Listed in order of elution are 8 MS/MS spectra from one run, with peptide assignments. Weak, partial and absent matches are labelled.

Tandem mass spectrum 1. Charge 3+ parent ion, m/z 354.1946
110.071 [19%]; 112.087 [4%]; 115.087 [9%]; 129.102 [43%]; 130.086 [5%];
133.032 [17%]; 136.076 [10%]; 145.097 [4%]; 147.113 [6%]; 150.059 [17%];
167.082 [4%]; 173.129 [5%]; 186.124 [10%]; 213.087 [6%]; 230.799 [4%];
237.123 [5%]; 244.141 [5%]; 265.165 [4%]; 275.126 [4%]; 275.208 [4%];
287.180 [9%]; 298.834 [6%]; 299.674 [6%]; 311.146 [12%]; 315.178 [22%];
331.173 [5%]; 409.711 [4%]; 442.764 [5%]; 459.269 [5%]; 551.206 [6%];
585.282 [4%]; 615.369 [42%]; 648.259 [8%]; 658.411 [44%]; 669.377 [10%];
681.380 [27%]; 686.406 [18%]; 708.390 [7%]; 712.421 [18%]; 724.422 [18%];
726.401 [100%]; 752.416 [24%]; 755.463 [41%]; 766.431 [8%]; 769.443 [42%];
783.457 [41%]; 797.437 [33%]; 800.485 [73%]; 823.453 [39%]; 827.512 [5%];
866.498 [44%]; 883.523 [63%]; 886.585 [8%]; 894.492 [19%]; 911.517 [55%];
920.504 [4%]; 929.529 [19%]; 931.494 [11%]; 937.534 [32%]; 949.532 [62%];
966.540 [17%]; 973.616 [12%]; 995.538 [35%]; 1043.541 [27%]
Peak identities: 883.523 a8+; 911.517 b8+; 658.411 a6+; 615.369 b5+; 755.463 a7+; 783.457 b7+; 894.492 b8-NH3+; 686.406 b6+; 150.059 y1+; 669.377 b6-NH3+; 766.431 b7-NH3+; 299.674 b5-NH3++; 244.141 b2+; 459.269 b4+; 331.173 b3+; 112.087 Imm-R-NH3; 585.282 y5-NH3+
Matches:
  RSSKRAPQM [firm, 99%]
Organism: Homo sapiens | Order not fixed by the main ion series: R1-S2

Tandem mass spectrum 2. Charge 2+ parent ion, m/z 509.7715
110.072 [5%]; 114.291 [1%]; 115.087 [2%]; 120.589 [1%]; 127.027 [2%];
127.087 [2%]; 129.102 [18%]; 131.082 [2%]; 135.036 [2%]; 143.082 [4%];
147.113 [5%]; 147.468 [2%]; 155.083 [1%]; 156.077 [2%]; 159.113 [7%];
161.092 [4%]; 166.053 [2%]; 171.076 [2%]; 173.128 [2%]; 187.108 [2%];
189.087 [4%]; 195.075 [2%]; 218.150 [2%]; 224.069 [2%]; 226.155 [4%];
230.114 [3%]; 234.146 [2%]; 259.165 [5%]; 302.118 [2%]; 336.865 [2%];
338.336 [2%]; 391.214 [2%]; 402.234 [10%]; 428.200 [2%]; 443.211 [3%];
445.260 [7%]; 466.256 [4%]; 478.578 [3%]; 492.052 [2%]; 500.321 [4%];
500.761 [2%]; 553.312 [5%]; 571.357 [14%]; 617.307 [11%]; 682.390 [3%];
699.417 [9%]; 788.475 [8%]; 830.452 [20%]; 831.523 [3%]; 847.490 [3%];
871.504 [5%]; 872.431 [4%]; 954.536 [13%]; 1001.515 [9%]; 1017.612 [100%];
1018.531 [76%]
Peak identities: 1018.531 prec+; 830.452 y8+; 129.102 y1-H2O+; 571.357 y6+; 699.417 y7+; 147.113 y1+; 500.321 y5+; 161.092 a2+; 189.087 b2+; 466.256 y9++; 872.431 b9+; 682.390 y7-NH3+; 218.150 y2+; 171.076 b2-H2O+; 302.118 b3-H2O+
Matches:
  STMQAGPKAK [firm, 99%]
Organism: Homo sapiens | Order not fixed by the main ion series: G6-K8

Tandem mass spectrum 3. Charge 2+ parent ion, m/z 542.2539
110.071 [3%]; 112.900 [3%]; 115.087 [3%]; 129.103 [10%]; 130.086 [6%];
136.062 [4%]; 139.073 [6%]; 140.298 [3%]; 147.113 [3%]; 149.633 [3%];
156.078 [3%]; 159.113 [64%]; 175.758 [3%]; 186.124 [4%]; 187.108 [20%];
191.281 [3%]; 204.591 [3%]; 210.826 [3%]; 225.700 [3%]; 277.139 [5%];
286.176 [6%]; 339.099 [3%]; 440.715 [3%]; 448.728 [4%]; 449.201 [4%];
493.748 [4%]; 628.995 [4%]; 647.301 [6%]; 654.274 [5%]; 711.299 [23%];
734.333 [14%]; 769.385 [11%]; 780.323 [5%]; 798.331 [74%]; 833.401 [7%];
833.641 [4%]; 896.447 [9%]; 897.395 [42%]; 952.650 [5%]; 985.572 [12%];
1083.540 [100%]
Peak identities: 798.331 y8+; 159.113 a2+; 897.395 y9+; 711.299 y7+; 187.108 b2+; 734.333 y8-CH4SO+; 129.103 y1-H2O+; 833.401 y9-CH4SO+; 130.086 y1-NH3+; 286.176 b3+; 647.301 y7-CH4SO+; 654.274 y6+; 780.323 y8-H2O+; 449.201 y9++; 186.124 y2-H2O+; 147.113 y1+
Matches:
  SVVSGSEM(ox)SGK [firm, 99%]
Organism: Homo sapiens | Order not fixed by the main ion series: S1-V2, S6-G10

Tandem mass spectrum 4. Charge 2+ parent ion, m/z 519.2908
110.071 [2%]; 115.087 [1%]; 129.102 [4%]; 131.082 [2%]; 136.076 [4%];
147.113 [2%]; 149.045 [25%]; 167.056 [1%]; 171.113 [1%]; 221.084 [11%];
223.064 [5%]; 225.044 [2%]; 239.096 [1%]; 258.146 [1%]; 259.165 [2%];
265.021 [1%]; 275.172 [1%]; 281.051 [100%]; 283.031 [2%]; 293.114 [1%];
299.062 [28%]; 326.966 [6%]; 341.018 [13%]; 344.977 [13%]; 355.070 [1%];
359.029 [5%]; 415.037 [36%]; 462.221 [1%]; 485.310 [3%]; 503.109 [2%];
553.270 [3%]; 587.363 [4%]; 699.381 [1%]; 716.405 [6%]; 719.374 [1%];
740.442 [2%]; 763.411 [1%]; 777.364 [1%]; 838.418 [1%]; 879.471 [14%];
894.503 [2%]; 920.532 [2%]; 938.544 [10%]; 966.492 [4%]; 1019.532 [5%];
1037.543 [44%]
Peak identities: 129.102 y1-H2O+; 553.270 b6+; 485.310 y4+; 147.113 y1+; 110.071 Imm-H; 258.146 y2-NH3+; 275.172 y2+; 115.087 a2+; 763.411 b8+
Matches:
  AASSHVPIQK [tentative, 55%]
  another sequence or form [tentative, 45%]

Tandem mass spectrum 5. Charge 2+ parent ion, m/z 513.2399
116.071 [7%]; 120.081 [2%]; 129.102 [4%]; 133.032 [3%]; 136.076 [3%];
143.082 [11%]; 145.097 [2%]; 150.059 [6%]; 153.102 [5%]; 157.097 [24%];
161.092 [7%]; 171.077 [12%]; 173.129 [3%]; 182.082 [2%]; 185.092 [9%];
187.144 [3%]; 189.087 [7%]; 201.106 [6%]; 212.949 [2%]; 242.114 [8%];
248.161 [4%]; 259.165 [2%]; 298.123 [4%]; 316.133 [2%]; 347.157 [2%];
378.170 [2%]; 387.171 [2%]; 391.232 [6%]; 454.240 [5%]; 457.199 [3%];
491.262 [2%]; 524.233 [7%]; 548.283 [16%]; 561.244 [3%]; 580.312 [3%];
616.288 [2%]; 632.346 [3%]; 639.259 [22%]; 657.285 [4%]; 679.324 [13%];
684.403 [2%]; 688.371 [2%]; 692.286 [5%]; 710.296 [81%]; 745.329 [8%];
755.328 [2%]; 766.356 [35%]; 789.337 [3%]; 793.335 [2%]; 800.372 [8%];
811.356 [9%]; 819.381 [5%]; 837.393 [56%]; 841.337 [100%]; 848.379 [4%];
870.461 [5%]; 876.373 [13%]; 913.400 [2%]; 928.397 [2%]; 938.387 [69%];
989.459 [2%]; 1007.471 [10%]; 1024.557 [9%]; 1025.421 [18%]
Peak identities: 837.393 y8+; 766.356 y7+; 548.283 y5+; 679.324 y6+; 171.077 b2-H2O+; 242.114 b3-H2O+; 161.092 a2+; 189.087 b2+; 819.381 y8-H2O+; 248.161 y2+; 129.102 y1-H2O+; 491.262 y4+; 347.157 b4+
Matches:
  STASMGGWTK [firm, 99%]
Organism: Homo sapiens | Order not fixed by the main ion series: S1-T2, G7-W8, T9-K10
Likely co-fragmented peptide: SPMADRSMM [z=2] - 150.059 y1+; 185.092 b2+; 316.133 b3+; 387.171 b4+; 524.233 y4+; 639.259 y5+; 710.296 y6+; 745.329 b7+; 841.337 y7+; 876.373 b8+; 938.387 y8+

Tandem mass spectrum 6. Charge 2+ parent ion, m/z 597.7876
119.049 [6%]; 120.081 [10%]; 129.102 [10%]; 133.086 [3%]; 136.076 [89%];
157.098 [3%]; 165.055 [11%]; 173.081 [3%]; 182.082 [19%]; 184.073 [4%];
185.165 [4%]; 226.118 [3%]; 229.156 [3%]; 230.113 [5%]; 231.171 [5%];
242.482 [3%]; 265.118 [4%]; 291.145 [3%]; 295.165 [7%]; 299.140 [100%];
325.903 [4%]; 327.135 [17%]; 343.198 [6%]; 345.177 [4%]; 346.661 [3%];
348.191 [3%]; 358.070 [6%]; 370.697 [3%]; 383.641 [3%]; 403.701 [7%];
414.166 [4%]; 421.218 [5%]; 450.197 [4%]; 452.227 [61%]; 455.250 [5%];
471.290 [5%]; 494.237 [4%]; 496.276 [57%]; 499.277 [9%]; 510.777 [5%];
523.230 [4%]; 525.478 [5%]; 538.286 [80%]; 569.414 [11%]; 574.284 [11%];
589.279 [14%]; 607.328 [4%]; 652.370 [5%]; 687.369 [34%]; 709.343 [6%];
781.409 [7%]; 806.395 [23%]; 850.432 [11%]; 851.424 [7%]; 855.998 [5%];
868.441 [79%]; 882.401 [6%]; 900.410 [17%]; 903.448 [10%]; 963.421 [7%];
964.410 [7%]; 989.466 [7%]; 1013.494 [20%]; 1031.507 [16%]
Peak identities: 299.140 a2+; 136.076 Imm-Y; 868.441 y7+; 1013.494 b8+; 182.082 y1+; 327.135 b2+; 900.410 b7+; 1031.507 y8+; 589.279 prec-NH3++; 850.432 y7-H2O+; 295.165 y2+; 781.409 y6+; 882.401 b7-H2O+; 343.198 TQL internal; 230.113 TQ internal; 652.370 y5+; 471.290 KTQL internal; 414.166 b3+; 345.177 SEK internal
Matches:
  YYSEKTQLY [firm, 99%]
Organism: Homo sapiens | Order not fixed by the main ion series: K5-Q7

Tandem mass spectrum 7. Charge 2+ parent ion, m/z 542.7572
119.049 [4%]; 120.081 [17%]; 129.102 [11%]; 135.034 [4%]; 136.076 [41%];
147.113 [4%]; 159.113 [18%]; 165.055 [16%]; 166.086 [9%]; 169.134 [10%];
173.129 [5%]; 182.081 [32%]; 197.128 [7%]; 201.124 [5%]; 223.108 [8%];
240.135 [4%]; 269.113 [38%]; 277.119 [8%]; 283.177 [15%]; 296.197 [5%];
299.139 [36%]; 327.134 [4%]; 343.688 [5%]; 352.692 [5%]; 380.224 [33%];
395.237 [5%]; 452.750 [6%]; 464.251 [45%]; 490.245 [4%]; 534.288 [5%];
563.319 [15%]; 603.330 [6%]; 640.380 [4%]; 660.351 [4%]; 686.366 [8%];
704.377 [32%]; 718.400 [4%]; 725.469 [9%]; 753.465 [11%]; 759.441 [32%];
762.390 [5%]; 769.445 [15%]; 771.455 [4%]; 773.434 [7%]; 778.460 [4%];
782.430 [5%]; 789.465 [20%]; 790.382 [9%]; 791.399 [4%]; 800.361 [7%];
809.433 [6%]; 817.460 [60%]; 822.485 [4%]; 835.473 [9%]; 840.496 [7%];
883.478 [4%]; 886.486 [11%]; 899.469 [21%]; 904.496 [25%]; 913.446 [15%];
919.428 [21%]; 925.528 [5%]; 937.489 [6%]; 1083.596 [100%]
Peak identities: 136.076 Imm-Y; 919.428 b8+; 120.081 Imm-F; 913.446 y7+; 166.086 y1+; 790.382 b7+; 277.119 y2-H2O+; 800.361 y6+; 762.390 a7+
Matches:
  GNLDRAYEF [good, 90%]
Order not fixed by the main ion series: G1-N2, D4-Y7
Likely co-fragmented peptide: SVM(ox)RLTISY [z=2] - 182.081 y1+; 269.113 y2+; 490.245 b4+; 603.330 b5+; 704.377 b6+; 817.460 b7+; 899.469 y7+; 904.496 b8+

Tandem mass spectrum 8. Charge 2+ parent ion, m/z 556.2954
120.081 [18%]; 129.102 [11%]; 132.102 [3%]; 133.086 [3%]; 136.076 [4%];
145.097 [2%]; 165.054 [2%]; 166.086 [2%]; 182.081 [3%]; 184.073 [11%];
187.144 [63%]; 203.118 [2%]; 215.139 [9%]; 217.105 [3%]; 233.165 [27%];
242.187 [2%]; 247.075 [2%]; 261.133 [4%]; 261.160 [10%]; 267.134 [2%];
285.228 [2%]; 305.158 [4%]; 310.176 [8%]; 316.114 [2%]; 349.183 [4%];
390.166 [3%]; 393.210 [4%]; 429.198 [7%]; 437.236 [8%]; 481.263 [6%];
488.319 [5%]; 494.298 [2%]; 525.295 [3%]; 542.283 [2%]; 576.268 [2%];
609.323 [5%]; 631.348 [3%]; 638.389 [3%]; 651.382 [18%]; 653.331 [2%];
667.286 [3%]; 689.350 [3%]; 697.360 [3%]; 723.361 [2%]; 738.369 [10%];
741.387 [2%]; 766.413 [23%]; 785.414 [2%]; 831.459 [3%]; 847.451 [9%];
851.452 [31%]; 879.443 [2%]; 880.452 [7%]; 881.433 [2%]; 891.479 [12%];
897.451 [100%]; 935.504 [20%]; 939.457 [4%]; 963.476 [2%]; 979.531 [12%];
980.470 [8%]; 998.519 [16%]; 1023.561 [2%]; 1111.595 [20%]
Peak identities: 897.451 y7+; 187.144 a2+; 766.413 y6+; 651.382 y5+; 215.139 b2+; 488.319 y4+; 136.076 Imm-Y; 132.102 y1+; 879.443 y7-H2O+; 247.075 MD internal
Matches:
  TIMDYTRVL [fair, 80%]
  TIMDYTRVI [speculative, 20%]
The I/L forms fit the peaks equally well.
Likely co-fragmented peptide: IFIEDAIKY [z=2] - 182.081 y1+; 261.160 b2+; 310.176 y2+; 494.298 y4+; 609.323 y5+; 689.350 b6+; 738.369 y6+; 851.452 y7+; 998.519 y8+

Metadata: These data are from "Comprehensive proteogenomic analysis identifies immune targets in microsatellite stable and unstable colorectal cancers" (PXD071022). Taxon: Homo sapiens. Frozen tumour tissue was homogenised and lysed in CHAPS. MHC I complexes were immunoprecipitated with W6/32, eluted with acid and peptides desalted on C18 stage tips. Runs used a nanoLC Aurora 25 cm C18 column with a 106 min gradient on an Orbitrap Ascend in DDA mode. Conditions of this sample: material: primary tumor tissue (colon); clinical group: colorectal adenocarcinoma; extract: HLA class I peptides (W6/32 immunoprecipitation). No protease step here; the peptides were measured undigested. MS instrument: Orbitrap Ascend.